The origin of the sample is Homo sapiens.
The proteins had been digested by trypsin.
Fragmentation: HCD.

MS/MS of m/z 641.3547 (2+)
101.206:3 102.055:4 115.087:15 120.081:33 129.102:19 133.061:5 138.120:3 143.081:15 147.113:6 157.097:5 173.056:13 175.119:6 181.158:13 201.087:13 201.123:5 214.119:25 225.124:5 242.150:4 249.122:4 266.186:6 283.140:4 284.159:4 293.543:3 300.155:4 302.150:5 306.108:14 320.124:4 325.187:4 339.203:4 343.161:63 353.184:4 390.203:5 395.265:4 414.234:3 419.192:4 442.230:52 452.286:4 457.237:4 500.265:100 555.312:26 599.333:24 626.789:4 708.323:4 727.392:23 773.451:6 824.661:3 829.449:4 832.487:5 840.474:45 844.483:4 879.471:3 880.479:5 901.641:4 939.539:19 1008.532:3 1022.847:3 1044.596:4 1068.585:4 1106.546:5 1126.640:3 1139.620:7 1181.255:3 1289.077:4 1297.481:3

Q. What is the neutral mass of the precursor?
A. That works out to 1280.695 Da: (m/z − 1.00728) × 2.

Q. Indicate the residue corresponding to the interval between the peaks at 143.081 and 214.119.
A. A difference of 71.038 is observed; it matches alanine (A), residue mass 71.037.

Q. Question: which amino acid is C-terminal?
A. That is arginine (R).

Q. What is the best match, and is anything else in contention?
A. [Carbamyl]-VAEVLQVPPMR
Estimated probability: 0.99
Competing matches: none close

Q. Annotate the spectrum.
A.
* 175.119 = y1
* 500.265 = y4
* 599.333 = y5
* 727.392 = y6
* 840.474 = y7
* 939.539 = y8
* 1068.585 = y9
* 1139.620 = y10
* 143.081 = b1
* 214.119 = b2
* 343.161 = b3
* 442.230 = b4
* 555.312 = b5
* 115.087 = a1
* 414.234 = a4
* 201.087 = int. AE
* 242.150 = int. LQ
* 300.155 = int. AEV
* 325.187 = int. QVP
* 102.055 = immonium E

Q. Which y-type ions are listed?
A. y1, y4, y5, y6, y7, y8, y9 and y10.

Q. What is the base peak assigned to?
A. It is y4 at m/z 500.265: the last 4 residues (PPMR), charge 1+.

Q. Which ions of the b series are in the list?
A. b1, b2, b3, b4 and b5.